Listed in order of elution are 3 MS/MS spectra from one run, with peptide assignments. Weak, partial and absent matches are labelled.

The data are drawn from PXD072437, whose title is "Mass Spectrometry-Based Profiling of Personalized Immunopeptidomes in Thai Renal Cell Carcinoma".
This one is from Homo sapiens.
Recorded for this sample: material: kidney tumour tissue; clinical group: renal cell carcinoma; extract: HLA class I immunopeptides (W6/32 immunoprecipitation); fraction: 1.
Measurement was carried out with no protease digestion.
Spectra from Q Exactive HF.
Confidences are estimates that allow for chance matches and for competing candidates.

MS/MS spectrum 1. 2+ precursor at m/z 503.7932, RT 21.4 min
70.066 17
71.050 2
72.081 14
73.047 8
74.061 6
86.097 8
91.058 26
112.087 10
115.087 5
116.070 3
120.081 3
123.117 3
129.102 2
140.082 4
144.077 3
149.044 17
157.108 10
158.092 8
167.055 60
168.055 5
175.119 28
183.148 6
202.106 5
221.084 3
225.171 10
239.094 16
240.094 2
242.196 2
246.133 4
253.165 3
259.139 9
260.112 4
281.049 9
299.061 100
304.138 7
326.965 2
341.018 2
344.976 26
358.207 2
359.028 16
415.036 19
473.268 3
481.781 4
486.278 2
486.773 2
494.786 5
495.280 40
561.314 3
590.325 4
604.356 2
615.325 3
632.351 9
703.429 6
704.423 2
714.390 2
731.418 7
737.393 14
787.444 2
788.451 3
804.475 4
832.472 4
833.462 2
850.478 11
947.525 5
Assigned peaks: y1 at 175.119; y6 at 590.325; y7 at 737.393; y8 at 850.478; b5 at 561.314; b6 at 632.351; b7 at 731.418; b8 at 832.472; y1-H2O at 157.108; y1-NH3 at 158.092; y2-NH3 at 259.139; y3-NH3 at 358.207; b2-NH3 at 253.165; b4-H2O at 486.278; b6-NH3 at 615.325; b7-NH3 at 714.390; a2 at 242.196; a6 at 604.356; a7 at 703.429; a8 at 804.475; precursor-H2O++ at 494.786; precursor-NH3++ at 495.280; Imm-V at 72.081; Imm-T at 74.061; Imm-L/I at 86.097; Imm-R-NH3 at 112.087; Imm-F at 120.081
Candidate: RIFSGAVTR
Chance of being right: 99%
Close rivals: nothing close
Chemical formula: C44H75N15O12; Monoisotopic mass: 1005.5720 Da; Bond coverage: 7 of 8; Measured neutral mass: 1005.572 Da

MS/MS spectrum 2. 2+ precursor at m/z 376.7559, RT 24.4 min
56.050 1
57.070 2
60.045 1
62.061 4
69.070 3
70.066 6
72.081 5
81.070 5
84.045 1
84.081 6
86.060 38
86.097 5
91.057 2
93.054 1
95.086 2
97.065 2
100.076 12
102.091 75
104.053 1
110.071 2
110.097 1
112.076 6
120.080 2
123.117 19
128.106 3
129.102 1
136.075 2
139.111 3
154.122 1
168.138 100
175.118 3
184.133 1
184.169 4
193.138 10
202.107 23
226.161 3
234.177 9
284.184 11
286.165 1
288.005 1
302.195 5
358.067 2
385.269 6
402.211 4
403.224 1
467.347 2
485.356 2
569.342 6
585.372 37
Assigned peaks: -
Candidate: no peptide assigned
Measured neutral mass: 751.497 Da

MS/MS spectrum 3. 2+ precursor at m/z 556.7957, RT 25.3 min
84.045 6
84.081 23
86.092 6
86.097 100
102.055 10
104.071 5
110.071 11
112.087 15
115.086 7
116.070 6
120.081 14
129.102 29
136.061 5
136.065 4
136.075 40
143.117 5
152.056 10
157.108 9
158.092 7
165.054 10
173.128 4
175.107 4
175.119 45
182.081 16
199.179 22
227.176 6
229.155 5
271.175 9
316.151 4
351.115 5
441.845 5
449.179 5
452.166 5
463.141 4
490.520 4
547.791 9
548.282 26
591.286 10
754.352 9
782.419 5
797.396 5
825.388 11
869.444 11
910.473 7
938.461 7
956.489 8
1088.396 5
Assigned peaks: y1 at 175.119; y6 at 782.419; y7 at 869.444; y8 at 956.489; b5 at 591.286; b6 at 754.352; b7 at 825.388; b8 at 938.461; y1-H2O at 157.108; y1-NH3 at 158.092; y2-NH3 at 271.175; a7 at 797.396; a8 at 910.473; precursor-H2O++ at 547.791; precursor-NH3++ at 548.282; Imm-L/I at 86.097; Imm-R-NH3 at 112.087; Imm-Y at 136.075
Candidate: RSSPYYALR
Chance of being right: 99%
Close rivals: nothing close
Chemical formula: C50H77N15O14; Monoisotopic mass: 1111.5774 Da; Bond coverage: 7 of 8; Measured neutral mass: 1111.577 Da